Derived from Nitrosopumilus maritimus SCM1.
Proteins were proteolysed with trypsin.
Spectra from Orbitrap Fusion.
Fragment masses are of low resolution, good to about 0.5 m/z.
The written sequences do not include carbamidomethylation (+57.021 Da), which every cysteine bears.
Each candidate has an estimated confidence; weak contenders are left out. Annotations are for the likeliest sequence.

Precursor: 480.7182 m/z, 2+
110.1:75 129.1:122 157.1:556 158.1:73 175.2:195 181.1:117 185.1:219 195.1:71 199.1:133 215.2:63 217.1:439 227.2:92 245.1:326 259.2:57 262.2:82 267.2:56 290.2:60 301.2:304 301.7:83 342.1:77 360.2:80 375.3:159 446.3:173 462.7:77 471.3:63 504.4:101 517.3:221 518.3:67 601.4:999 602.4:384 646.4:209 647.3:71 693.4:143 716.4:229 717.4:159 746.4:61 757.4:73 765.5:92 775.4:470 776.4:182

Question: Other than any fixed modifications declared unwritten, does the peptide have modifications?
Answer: Negative.

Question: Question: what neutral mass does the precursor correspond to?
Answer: The m/z less the proton mass (1.00728), all multiplied by 2, is 959.422 Da.

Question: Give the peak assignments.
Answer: 601.4 = y5 | 157.1 = y1-18 | 217.1 = a2 | 602.4 = y5 M+1 | 245.1 = b2 | 301.2 = y5^2 | 716.4 = y6 | 175.2 = y1 | 375.3 = y3 | 504.4 = y4 | 227.2 = b2-18 | 262.2 = y2 | 360.2 = b3 | 342.1 = b3-18

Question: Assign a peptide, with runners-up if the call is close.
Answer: DEDPELSR [99%]

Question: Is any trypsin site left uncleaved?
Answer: None.